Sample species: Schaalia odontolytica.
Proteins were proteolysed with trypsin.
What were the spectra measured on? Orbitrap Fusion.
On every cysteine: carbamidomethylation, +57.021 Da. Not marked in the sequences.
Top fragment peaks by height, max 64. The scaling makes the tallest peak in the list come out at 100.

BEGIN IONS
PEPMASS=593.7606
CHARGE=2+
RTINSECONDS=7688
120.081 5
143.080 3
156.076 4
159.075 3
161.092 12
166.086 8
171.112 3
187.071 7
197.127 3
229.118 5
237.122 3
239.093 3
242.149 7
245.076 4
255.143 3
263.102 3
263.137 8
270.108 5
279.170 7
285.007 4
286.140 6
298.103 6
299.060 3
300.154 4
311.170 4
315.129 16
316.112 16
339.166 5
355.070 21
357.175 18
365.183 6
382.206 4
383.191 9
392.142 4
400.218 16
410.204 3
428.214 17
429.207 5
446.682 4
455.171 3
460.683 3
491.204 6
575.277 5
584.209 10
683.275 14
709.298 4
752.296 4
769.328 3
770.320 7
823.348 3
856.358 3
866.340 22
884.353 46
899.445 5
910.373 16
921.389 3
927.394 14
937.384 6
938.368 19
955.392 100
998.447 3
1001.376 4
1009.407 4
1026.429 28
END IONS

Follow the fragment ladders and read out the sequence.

The precursor ion at m/z 593.7606 carries charge 2+, so its neutral mass is 1185.507 Da.

b ions in order from the N-terminus, measured from a proton (1.007):
b? 187.071: +186.064 = possibly W, or A + D, or E + G
b? 455.171: +268.100 = possibly H + M
b? 584.209: +129.038 = E
b? 683.275: +99.066 = V
b? 770.320: +87.045 = S
b? 884.353: +114.033 = N
b? 955.392: +71.039 = A
b? 1026.429: +71.037 = A
Mass difference, last b ion to MH+ minus H2O: 142.07 = a gap consistent with A + A

Putting the steps together: <gap 186.064><gap 268.100>EVSNAA<gap 142.07>. This is not a full sequence.

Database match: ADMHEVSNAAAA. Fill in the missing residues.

AD weighs 186.064, for the gap of 186.064.
MH weighs 268.099, for the gap of 268.100.
AA weighs 142.074, for the gap of 142.07.
The peptide's calculated mass is 1185.508 Da.

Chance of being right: 99%
Assigned peaks: [(143.080, "y2-H2O"), (159.075, "a2"), (161.092, "y2"), (187.071, "b2"), (229.118, "internal-EV"), (455.171, "b4"), (584.209, "b5"), (683.275, "b6"), (752.296, "b7-H2O"), (770.320, "b7"), (856.358, "a8"), (866.340, "b8-H2O"), (884.353, "b8"), (927.394, "a9"), (937.384, "b9-H2O"), (938.368, "b9-NH3"), (955.392, "b9"), (1009.407, "b10-NH3"), (1026.429, "b10")]